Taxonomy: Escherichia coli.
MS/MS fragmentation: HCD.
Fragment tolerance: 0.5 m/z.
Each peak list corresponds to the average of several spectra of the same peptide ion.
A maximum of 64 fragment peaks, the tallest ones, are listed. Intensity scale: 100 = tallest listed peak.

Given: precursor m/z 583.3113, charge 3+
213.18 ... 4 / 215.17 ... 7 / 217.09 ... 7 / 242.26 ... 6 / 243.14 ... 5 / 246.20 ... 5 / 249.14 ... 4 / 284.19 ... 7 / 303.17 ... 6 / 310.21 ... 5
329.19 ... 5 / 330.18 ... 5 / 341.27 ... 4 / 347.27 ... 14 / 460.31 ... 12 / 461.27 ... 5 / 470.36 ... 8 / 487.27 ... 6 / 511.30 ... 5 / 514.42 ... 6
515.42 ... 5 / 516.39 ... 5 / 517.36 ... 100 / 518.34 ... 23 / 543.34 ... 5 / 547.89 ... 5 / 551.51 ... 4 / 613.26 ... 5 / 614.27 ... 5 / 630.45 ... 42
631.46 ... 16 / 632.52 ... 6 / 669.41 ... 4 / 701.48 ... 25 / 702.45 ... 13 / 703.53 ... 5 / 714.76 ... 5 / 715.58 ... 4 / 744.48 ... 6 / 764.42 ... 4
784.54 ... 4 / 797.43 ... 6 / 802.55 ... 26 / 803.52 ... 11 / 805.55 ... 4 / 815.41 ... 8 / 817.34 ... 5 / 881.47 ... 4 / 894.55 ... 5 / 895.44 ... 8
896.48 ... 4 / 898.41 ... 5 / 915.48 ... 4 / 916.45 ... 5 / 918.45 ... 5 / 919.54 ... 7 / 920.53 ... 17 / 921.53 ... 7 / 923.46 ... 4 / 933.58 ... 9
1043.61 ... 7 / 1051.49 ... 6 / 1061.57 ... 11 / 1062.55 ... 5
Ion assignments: 246.20: y2 +AR, 347.27: y3 +T, 460.31: y4 +I, 517.36: y5 +G, 630.45: y6 +L, 701.48: y7 +A, 802.55: y8 +T, 933.58: y9 +M, 1061.57: y11 +GA, 284.19: b3 +LAV, 341.27: b4 +G, 744.48: b9, 815.41: b10 +A, 329.19: y3-H2O, 784.54: y8-H2O, 669.41: b8-H2O, 797.43: b10-H2O, 461.27: y4 M+1, 518.34: y5 M+1, 631.46: y6 M+1, 702.45: y7 M+1, 803.52: y8 M+1, 1062.55: y11 M+1
Sequence: LAVGGASMGAMTALGITAR [near certain, 99%]
PTMs: none; Monoisotopic mass: 1746.9121 Da; Intensity explained: 61%; Cleavages seen: 12 of 18; Order taken from the database: L1-V3, G5-M8, A18-R19